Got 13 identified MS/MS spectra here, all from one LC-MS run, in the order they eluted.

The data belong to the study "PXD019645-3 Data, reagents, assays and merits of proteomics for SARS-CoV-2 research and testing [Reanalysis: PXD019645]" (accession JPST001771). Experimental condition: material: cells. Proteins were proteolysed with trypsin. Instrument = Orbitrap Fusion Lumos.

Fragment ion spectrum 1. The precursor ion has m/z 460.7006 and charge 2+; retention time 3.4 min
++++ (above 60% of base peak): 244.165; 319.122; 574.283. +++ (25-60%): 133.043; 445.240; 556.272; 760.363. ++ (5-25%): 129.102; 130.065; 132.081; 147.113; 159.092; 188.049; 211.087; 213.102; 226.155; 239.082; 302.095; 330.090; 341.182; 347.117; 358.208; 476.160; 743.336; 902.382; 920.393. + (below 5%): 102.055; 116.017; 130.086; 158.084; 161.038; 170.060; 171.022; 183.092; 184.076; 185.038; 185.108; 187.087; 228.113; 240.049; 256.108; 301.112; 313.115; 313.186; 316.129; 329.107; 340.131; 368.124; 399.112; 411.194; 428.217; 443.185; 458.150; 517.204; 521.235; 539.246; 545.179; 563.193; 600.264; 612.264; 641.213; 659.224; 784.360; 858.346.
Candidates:
1) C[Carbamidomethyl]WESNPK (confidence 0.99)
Fragment assignments: 102.06 is immonium E; 129.10 is y1-H2O; 130.09 is y1-NH3; 133.04 is a1; 147.11 is y1; 159.09 is immonium W; 226.16 is y2-H2O; 244.17 is y2; 316.13 is int(WE); 319.12 is a2; 329.11 is b2-H2O; 341.18 is y3-NH3; 347.12 is b2; 358.21 is y3; 428.22 is y4-NH3; 445.24 is y4; 458.15 is b3-H2O; 476.16 is b3; 517.20 is int(WESN); 545.18 is b4-H2O; 556.27 is y5-H2O; 563.19 is b4; 574.28 is y5; 659.22 is b5-H2O; 743.34 is y6-NH3; 760.36 is y6; 920.39 is parent

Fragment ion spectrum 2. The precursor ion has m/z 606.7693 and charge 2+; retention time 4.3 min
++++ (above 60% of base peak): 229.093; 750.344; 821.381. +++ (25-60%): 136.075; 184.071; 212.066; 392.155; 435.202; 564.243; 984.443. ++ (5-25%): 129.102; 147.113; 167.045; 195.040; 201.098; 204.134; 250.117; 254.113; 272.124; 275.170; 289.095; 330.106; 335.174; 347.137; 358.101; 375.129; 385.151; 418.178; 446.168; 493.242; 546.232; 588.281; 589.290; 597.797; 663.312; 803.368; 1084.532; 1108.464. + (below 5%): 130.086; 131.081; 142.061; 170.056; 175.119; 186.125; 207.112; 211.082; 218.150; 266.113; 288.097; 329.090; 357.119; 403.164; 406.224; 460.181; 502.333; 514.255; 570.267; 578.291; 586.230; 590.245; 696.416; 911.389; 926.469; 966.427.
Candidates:
1) NNYASVEC[Carbamidomethyl]GAK (confidence 0.99)
Fragment assignments: 129.10 is y1-H2O; 130.09 is y1-NH3; 136.08 is immonium Y; 147.11 is y1; 201.10 is a2; 211.08 is b2-H2O; 212.07 is b2-NH3; 218.15 is y2; 229.09 is b2; 275.17 is y3; 289.10 is int(C[Carbamidomethyl]GA); 375.13 is b3-NH3; 392.16 is b3; 418.18 is y4-NH3; 435.20 is y4; 446.17 is b4-NH3; 546.23 is y5-H2O; 564.24 is y5; 663.31 is y6; 750.34 is y7; 803.37 is y8-H2O; 821.38 is y8; 966.43 is y9-H2O; 984.44 is y9

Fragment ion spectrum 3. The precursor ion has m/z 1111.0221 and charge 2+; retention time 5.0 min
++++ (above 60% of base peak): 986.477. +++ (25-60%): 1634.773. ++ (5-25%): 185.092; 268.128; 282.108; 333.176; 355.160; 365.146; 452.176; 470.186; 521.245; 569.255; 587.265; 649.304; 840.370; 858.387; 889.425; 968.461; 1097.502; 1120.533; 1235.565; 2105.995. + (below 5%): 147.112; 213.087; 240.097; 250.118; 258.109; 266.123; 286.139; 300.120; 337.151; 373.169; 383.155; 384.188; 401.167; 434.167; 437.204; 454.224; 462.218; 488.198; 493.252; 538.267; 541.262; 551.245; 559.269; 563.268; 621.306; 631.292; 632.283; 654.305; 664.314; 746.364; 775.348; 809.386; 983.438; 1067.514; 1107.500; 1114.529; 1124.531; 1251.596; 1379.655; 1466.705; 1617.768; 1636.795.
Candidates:
1) DPSTSVPASGAHQPPQTTEGEK (confidence 0.99)
Fragment assignments: 147.11 is y1; 185.09 is a2; 213.09 is b2; 266.12 is int(HQ); 268.13 is int(PST-H2O); 282.11 is b3-H2O; 286.14 is int(PST); 300.12 is b3; 333.18 is y3; 373.17 is a4; 383.16 is b4-H2O; 384.19 is int(PASGA); 401.17 is b4; 462.22 is y4; 470.19 is b5-H2O; 488.20 is b5; 521.25 is int(PASGAH); 559.27 is a6; 563.27 is y5; 569.26 is b6-H2O; 587.27 is b6; 654.31 is int(PPQTTE); 664.31 is y6; 775.35 is y7-NH3; 809.39 is y16-NH3^2; 889.43 is y8; 968.46 is y9-H2O; 986.48 is y9; 1097.50 is y10-NH3; 1107.50 is b12; 1114.53 is y10; 1235.57 is b13; 1251.60 is y11; 1379.66 is y13; 1634.77 is y16; 2106.00 is y21

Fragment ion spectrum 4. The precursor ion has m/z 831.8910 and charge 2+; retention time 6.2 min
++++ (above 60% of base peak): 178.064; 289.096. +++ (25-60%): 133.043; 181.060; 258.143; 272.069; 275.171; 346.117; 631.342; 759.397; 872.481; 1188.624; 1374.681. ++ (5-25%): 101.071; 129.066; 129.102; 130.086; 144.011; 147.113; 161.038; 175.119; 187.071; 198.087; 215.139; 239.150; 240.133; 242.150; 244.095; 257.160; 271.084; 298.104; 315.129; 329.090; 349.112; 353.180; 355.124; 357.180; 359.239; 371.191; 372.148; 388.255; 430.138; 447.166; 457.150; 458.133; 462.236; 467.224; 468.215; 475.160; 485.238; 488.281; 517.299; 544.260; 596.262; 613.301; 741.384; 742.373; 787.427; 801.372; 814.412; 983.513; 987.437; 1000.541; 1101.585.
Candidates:
1) C[Carbamidomethyl]QGESTQLQNEIQK (confidence 0.99)
Fragment assignments: 101.07 is immonium Q; 129.10 is y1-H2O; 130.09 is y1-NH3; 133.04 is a1; 147.11 is y1; 187.07 is int(GE); 242.15 is int(QL); 244.10 is int(NE); 257.16 is y2-H2O; 258.14 is y2-NH3; 271.08 is b2-H2O; 272.07 is b2-NH3; 275.17 is y2; 289.10 is b2; 315.13 is int(QGE); 329.09 is b3-NH3; 346.12 is b3; 353.18 is int(EIQ-H2O); 371.19 is int(EIQ); 372.15 is int(QNE); 388.26 is y3; 447.17 is a4; 457.15 is b4-H2O; 458.13 is b4-NH3; 475.16 is b4; 485.24 is int(LQNE); 517.30 is y4; 631.34 is y5; 741.38 is y6-H2O; 742.37 is y6-NH3; 759.40 is y6; 872.48 is y7; 983.51 is y8-NH3; 1000.54 is y8; 1101.59 is y9; 1188.62 is y10; 1374.68 is y12

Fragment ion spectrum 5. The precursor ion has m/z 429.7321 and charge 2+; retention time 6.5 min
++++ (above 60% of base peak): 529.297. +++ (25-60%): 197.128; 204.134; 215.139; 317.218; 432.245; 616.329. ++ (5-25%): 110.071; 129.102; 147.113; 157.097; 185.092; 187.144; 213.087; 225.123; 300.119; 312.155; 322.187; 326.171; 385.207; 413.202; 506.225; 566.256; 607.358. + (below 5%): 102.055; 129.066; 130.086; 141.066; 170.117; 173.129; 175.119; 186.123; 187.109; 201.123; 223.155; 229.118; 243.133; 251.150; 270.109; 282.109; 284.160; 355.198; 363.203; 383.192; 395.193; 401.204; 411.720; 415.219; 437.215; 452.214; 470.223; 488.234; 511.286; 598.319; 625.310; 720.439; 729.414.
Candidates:
1) ELSPDLGK (confidence 0.99)
Fragment assignments: 102.06 is a1; 129.10 is y1-H2O; 130.09 is y1-NH3; 147.11 is y1; 157.10 is int(SP-CO); 173.13 is int(LS-CO); 185.09 is int(SP); 186.12 is y2-H2O; 187.11 is y2-NH3; 201.12 is int(LS); 204.13 is y2; 213.09 is int(PD); 215.14 is a2; 225.12 is b2-H2O; 229.12 is int(DL); 243.13 is b2; 282.11 is int(SPD-H2O); 300.12 is int(SPD); 312.16 is b3-H2O; 317.22 is y3; 326.17 is int(PDL); 383.19 is int(PDLG); 413.20 is int(LSPD); 415.22 is y4-NH3; 432.25 is y4; 511.29 is y5-H2O; 529.30 is y5; 598.32 is y6-H2O; 616.33 is y6; 729.41 is y7

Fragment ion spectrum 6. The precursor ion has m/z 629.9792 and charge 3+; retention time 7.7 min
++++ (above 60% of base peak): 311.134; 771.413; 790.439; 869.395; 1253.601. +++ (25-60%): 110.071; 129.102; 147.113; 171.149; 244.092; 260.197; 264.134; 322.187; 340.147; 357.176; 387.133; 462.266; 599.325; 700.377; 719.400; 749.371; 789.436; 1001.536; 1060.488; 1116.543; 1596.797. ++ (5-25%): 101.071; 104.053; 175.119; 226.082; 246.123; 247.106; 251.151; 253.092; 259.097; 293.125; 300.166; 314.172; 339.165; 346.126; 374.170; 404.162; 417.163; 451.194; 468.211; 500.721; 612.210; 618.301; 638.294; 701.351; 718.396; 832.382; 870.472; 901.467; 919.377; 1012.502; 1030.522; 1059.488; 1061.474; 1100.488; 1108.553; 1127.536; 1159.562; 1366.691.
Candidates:
1) QYVMLHDMVATHSTVR (confidence 0.99)
Fragment assignments: 101.07 is a1; 104.05 is immonium M; 110.07 is immonium H; 175.12 is y1; 251.15 is int(LH); 253.09 is int(HD); 264.13 is a2; 300.17 is y5^2; 374.17 is b3-NH3; 462.27 is y4; 500.72 is b8-H2O^2; 599.33 is y5; 618.30 is b5-NH3; 700.38 is y6; 749.37 is y13^2; 771.41 is y7; 869.40 is b7-H2O; 870.47 is y8; 1001.54 is y9; 1100.49 is b9-NH3; 1116.54 is y10; 1253.60 is y11; 1366.69 is y12; 1596.80 is y14

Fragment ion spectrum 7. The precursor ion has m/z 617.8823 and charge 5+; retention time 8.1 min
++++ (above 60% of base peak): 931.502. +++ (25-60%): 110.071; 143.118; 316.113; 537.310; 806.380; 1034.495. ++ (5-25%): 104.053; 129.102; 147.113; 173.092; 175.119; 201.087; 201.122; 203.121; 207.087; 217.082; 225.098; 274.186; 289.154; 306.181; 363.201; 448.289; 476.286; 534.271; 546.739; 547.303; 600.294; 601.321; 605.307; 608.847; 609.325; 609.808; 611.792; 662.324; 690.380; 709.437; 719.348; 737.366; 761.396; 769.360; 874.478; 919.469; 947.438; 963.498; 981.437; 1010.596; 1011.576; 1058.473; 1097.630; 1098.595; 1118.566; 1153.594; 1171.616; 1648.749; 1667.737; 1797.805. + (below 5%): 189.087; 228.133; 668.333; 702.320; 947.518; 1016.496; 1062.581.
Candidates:
1) SEEKLDNNQMVMESDILQEDHHTSQK (confidence 0.90)
Fragment assignments: 104.05 is immonium M; 110.07 is immonium H; 129.10 is y1-H2O; 147.11 is y1; 173.09 is y3-NH3^2; 189.09 is a2; 217.08 is b2; 546.74 is y9-NH3^2; 611.79 is y10^2; 668.33 is y11^2; 719.35 is y6-H2O; 737.37 is y6; 769.36 is y13^2; 981.44 is y8; 1058.47 is b9; 1648.75 is y14-H2O; 1797.81 is y15

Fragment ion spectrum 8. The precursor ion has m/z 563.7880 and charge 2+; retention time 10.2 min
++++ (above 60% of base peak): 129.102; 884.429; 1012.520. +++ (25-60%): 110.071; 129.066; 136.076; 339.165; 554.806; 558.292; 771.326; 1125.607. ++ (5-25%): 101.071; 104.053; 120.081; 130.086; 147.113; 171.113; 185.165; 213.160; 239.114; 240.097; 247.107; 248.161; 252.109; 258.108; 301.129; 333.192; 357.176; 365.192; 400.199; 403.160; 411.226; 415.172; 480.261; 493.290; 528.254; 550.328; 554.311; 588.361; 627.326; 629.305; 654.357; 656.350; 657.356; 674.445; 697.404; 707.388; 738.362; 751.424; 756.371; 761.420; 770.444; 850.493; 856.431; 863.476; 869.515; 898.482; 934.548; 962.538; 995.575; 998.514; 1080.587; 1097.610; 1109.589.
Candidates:
1) QYQVQFWK (confidence 0.90)
Fragment assignments: 101.07 is a1; 120.08 is immonium F; 129.10 is y1-H2O; 130.09 is y1-NH3; 136.08 is immonium Y; 147.11 is y1; 333.19 is y2; 403.16 is b3-NH3; 480.26 is y3; 629.31 is b5-H2O; 707.39 is y5; 998.51 is y7

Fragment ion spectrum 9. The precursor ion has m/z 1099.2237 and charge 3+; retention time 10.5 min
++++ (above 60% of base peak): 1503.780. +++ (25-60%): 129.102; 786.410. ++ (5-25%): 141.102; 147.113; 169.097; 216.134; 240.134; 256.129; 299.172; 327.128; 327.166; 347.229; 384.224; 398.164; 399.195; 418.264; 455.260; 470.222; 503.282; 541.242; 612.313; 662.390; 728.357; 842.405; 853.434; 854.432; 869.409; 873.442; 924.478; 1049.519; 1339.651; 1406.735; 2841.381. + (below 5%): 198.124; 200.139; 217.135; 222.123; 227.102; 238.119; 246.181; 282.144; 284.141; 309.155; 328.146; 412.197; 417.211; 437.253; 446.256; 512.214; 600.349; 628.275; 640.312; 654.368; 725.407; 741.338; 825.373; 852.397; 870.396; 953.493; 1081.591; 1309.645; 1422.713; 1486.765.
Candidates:
1) APASKPETAAPNDANGTAKPPFLSGENPFATVK (confidence 0.90)
Fragment assignments: 129.10 is y1-H2O; 141.10 is a2; 147.11 is y1; 169.10 is b2; 198.12 is int(SK-H2O); 200.14 is int(AK); 216.13 is int(SK); 217.14 is int(SK)+i; 222.12 is b3-H2O; 227.10 is int(PE); 238.12 is int(PAS-H2O); 240.13 is b3; 246.18 is y2; 256.13 is int(PAS); 299.17 is a4; 309.16 is b4-H2O; 327.13 is int(PND); 327.17 is b4; 347.23 is y3; 384.22 is int(PASK); 398.16 is int(APND); 417.21 is int(PFAT); 418.26 is y4; 437.25 is b5-H2O; 455.26 is b5; 470.22 is int(PETAA); 662.39 is y6; 853.43 is b9; 924.48 is b10; 1049.52 is y10; 1406.74 is y13; 1486.77 is y14-NH3; 1503.78 is y14; 2841.38 is y28

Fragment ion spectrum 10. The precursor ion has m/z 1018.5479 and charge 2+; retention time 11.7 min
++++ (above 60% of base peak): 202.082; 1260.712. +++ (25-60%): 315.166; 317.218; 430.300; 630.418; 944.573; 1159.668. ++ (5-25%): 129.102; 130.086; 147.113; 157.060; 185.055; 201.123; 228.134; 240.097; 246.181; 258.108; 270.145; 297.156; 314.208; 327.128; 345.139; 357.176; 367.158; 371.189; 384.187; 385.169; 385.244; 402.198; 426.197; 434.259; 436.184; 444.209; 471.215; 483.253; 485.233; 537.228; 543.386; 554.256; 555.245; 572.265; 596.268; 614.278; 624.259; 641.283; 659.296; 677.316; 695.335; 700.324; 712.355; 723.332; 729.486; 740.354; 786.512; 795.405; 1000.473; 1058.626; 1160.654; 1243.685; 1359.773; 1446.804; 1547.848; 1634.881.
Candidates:
1) SNLSSTSVTTNGTGVSLLAVK (confidence 0.99)
Fragment assignments: 129.10 is y1-H2O; 130.09 is y1-NH3; 147.11 is y1; 185.06 is b2-NH3; 201.12 is int(LS); 202.08 is b2; 228.13 is int(NL); 246.18 is y2; 297.16 is b3-H2O; 314.21 is int(SLL); 315.17 is b3; 317.22 is y3; 384.19 is b4-H2O; 385.17 is b4-NH3; 385.24 is int(SLLA); 402.20 is b4; 430.30 is y4; 471.22 is b5-H2O; 543.39 is y5; 572.27 is b6-H2O; 630.42 is y6; 659.30 is b7-H2O; 677.32 is b7; 729.49 is y7; 786.51 is y8; 944.57 is y10; 1058.63 is y11; 1159.67 is y12; 1243.69 is y13-NH3; 1260.71 is y13; 1359.77 is y14; 1446.80 is y15; 1547.85 is y16; 1634.88 is y17

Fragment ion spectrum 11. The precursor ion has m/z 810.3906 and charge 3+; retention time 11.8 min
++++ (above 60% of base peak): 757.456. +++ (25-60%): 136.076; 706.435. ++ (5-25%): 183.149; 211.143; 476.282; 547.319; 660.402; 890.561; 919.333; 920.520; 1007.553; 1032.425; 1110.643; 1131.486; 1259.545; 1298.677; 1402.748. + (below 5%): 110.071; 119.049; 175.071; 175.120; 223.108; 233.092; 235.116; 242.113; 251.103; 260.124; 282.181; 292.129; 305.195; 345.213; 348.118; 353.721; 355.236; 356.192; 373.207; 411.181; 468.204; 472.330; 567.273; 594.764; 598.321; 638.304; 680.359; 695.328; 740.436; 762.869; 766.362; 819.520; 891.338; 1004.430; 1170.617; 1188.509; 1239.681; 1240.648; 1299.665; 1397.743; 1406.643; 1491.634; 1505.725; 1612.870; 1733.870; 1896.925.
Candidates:
1) DSYQQC[Carbamidomethyl]HIVGAYSYPIATLSR (confidence 0.99)
Fragment assignments: 110.07 is immonium H; 136.08 is immonium Y; 175.07 is a2; 175.12 is y1; 183.15 is int(PI-CO); 211.14 is int(PI); 223.11 is int(SY-CO); 233.09 is int(SY-H2O); 251.10 is int(SY); 282.18 is int(PIA); 292.13 is int(YQ); 348.12 is b3-H2O; 373.21 is int(ATLS); 411.18 is int(C[Carbamidomethyl]HI); 476.28 is y4; 547.32 is y5; 594.76 is b10^2; 660.40 is y6; 740.44 is y7-NH3; 757.46 is y7; 891.34 is a7; 919.33 is b7; 920.52 is y8; 1004.43 is a8; 1007.55 is y9; 1032.43 is b8; 1131.49 is b9; 1170.62 is y10; 1188.51 is b10; 1259.55 is b11; 1298.68 is y12; 1397.74 is y13; 1491.63 is b13-H2O

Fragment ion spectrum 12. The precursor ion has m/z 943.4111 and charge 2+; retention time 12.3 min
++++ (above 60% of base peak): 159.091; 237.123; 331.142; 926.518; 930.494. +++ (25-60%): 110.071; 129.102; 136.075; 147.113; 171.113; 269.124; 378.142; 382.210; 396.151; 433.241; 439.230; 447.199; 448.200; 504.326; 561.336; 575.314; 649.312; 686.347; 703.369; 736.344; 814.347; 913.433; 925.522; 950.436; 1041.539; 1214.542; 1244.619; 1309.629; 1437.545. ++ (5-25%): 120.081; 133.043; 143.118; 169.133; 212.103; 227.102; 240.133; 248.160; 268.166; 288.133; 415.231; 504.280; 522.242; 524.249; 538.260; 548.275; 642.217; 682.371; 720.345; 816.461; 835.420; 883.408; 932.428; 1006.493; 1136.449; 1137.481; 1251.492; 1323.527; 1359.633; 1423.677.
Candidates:
1) EEHMDTFIETFEETK (confidence 0.90)
Fragment assignments: 110.07 is immonium H; 120.08 is immonium F; 129.10 is y1-H2O; 147.11 is y1; 248.16 is y2; 378.14 is b3-H2O; 396.15 is b3; 642.22 is b5; 736.34 is y6-H2O; 883.41 is y7; 1359.63 is y11
Probable second peptide in the scan: TYPEWHVATEPVATWQNIQAAGTQK (3+, m/z 942.80): 433.24 is y4; 504.28 is y5; 575.31 is y6; 703.37 is y7; 814.35 is b6; 816.46 is y8; 930.49 is y9; 1214.54 is b10

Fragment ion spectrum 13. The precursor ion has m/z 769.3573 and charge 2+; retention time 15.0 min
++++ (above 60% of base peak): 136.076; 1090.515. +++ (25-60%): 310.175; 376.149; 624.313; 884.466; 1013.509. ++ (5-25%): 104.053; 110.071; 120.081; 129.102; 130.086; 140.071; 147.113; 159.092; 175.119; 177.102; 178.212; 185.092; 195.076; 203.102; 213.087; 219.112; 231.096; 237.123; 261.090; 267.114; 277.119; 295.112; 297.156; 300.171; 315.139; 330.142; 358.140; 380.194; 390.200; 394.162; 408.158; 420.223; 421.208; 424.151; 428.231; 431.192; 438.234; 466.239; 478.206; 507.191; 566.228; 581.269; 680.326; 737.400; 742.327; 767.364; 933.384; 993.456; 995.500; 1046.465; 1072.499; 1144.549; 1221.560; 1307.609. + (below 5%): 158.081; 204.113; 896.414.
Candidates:
1) ETYMEFLWQYK (confidence 0.99)
Fragment assignments: 104.05 is immonium M; 120.08 is immonium F; 129.10 is y1-H2O; 130.09 is y1-NH3; 136.08 is immonium Y; 147.11 is y1; 159.09 is immonium W; 203.10 is a2; 213.09 is b2-H2O; 231.10 is b2; 261.09 is int(ME); 267.11 is int(YM-CO); 277.12 is int(EF); 295.11 is int(YM); 300.17 is int(LW); 310.18 is y2; 376.15 is b3-H2O; 390.20 is int(EFL); 394.16 is b3; 408.16 is int(MEF); 420.22 is y3-H2O; 421.21 is y3-NH3; 424.15 is int(YME); 428.23 is int(LWQ); 438.23 is y3; 478.21 is int(WQY); 507.19 is b4-H2O; 624.31 is y4; 737.40 is y5; 884.47 is y6; 995.50 is y7-H2O; 1013.51 is y7; 1144.55 is y8; 1307.61 is y9